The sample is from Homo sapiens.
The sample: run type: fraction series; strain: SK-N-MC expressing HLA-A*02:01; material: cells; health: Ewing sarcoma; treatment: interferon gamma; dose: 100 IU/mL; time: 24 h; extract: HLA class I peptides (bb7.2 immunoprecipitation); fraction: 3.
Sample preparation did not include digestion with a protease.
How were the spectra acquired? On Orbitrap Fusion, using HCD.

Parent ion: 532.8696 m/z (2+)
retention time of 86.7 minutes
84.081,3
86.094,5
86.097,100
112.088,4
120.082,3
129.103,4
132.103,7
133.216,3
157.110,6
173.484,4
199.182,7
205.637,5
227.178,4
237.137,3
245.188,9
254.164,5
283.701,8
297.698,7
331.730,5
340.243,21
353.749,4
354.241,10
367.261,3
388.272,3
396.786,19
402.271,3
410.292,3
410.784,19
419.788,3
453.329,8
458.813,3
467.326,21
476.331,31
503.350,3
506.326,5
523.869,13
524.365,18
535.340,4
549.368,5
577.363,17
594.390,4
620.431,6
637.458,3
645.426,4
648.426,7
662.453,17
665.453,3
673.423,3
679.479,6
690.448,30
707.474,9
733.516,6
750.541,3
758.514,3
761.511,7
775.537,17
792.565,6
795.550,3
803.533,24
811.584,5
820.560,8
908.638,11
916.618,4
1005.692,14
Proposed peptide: RPRLALLLL - 0.98
PTMs: none
Intensity explained: 58%
From protein: Neuropeptide W (NPW, Q8N729)
Organism: Homo sapiens
Residues whose order the peaks leave open: R3-A5
Marked peaks: 132.103 y1 | 245.188 y2 | 811.584 y7 | 908.638 y8 | 254.164 b2 | 594.390 b5 | 297.698 b5 2+ | 707.474 b6 | 354.241 b6 2+ | 820.560 b7 | 410.784 b7 2+ | 467.326 b8 2+ | 227.178 y2-H2O | 237.137 b2-NH3 | 506.326 b4-NH3 | 577.363 b5-NH3 | 690.448 b6-NH3 | 803.533 b7-NH3 | 402.271 b7-NH3 2+ | 916.618 b8-NH3 | 458.813 b8-NH3 2+ | 679.479 a6 | 792.565 a7 | 523.869 p-H2O 2+ | 524.365 p-NH3 2+ | 86.097 L/I immonium | 112.088 R-NH3 immonium